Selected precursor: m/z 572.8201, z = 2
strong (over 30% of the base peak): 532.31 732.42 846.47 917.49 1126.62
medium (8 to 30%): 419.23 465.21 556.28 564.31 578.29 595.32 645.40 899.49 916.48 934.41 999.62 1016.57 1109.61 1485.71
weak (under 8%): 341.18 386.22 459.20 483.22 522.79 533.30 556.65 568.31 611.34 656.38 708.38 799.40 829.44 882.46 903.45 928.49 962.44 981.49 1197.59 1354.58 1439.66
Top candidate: QVANSIITGNK 0.99
Mass error: +0.8 ppm
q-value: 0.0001
Neutral mass: 1143.626 Da
Stretches of unproven order: T8-K11
Fragment annotation: 419.23 [y4]; 483.22 [b5-NH3]; 532.31 [y5]; 564.31 [precursor-NH3++]; 595.32 [b6-H2O]; 645.40 [y6]; 732.42 [y7]; 829.44 [y8-NH3]; 846.47 [y8]; 899.49 [y9-H2O]; 917.49 [y9]; 981.49 [b10-NH3]; 1016.57 [y10]

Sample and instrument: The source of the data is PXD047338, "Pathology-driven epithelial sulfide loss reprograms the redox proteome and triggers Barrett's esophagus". Sample organism: Homo sapiens. Experimental condition: material: esophageal biopsy. The enzyme used for digestion was trypsin. For these measurements the instrument was timsTOF Pro 2.